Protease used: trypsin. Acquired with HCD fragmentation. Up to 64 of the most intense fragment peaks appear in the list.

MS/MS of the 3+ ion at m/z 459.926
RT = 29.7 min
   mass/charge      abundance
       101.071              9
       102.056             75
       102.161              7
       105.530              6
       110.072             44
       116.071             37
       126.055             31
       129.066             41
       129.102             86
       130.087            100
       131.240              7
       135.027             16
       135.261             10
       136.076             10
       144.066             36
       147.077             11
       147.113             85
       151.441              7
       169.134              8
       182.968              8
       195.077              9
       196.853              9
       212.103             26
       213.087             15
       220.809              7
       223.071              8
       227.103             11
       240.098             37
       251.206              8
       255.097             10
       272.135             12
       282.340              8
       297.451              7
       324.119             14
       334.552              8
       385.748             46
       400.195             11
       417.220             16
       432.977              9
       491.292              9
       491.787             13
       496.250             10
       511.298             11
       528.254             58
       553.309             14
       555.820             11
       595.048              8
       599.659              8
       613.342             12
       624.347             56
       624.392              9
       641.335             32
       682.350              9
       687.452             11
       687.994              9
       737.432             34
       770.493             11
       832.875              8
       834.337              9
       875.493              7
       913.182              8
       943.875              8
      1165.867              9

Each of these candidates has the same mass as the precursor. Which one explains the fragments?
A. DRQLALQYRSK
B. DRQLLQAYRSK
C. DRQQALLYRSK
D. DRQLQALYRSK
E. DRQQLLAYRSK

E, that is, DRQQLLAYRSK. Matched ions (b and y): 4 for A, 5 for B, 5 for C, 6 for D and 8 for E.

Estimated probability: 0.99
Assigned peaks: 101.07 = immonium Q; 129.10 = y1-H2O; 130.09 = y1-NH3; 136.08 = immonium Y; 147.11 = y1; 272.14 = b2; 400.20 = b3; 528.25 = b4; 553.31 = y4; 613.34 = a5; 624.35 = y5; 641.34 = b5; 737.43 = y6